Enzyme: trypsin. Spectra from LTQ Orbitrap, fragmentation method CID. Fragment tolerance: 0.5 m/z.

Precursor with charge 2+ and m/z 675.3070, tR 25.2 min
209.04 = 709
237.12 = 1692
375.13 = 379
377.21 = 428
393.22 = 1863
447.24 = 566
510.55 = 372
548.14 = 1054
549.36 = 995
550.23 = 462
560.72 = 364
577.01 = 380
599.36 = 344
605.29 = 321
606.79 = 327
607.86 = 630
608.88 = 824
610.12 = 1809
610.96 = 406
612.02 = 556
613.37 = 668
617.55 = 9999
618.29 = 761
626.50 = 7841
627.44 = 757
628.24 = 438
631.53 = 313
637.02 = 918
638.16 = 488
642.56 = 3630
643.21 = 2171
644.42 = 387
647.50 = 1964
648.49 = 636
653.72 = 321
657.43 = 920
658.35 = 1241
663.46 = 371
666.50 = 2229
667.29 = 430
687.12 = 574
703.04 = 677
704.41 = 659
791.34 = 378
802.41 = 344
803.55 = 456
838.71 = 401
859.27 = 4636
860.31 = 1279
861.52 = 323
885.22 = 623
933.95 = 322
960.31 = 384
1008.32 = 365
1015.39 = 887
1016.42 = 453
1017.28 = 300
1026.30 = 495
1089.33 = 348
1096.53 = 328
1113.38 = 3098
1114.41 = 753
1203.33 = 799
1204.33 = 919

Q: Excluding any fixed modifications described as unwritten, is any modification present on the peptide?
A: Yes, specifically phosphorylation on S4.

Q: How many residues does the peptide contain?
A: 12 residues.

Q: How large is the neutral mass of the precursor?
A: By the relation M = (m/z − 1.00728) × 2, M is 1348.599 Da.

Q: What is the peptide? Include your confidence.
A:
* HVSS(+79.97)PDVTTAQK [95%]

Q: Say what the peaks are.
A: y4 447.24; y5 548.14; y6 647.50; y8 859.27; y9 1026.30; y10 1113.38; y11²⁺ 606.79; b2 237.12; b6 703.04; b11 1203.33; y9-H2O 1008.32; y10-H3PO4 1015.39; b4-H3PO4 393.22; b6-H3PO4 605.29; b7-H3PO4 704.41; b8-H2O 885.22; a2 209.04; p-H3PO4²⁺ 626.50; p-H2O²⁺ 666.50; y6 iso1 648.49; y8 iso1 860.31; y10-H3PO4 iso1 1016.42

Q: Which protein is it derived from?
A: Tyrosyl-DNA phosphodiesterase 1 (Tdp1, Q8BJ37), residues 116 to 127.

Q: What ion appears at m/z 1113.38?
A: m/z 1113.38, ion y10, the last 10 residues (SSPDVTTAQK), charge 1+.